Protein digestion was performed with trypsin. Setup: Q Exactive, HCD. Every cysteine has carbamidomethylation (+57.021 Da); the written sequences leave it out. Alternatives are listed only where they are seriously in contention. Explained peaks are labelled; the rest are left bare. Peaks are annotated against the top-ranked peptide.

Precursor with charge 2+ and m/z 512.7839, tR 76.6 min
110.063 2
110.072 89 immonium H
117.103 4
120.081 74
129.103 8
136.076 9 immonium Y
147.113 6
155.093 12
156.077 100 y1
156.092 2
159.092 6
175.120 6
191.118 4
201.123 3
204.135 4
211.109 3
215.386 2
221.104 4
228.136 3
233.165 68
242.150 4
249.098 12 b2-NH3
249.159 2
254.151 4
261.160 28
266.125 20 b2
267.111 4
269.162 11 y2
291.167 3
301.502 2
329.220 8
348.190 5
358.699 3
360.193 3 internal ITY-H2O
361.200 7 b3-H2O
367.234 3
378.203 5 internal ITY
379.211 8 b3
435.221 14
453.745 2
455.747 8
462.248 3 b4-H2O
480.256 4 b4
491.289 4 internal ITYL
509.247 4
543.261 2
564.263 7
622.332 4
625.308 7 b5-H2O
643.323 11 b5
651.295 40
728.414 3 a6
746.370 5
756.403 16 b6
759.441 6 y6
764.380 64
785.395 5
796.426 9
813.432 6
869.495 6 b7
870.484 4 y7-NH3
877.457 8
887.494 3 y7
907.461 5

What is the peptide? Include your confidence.
HQITYLIH, very strong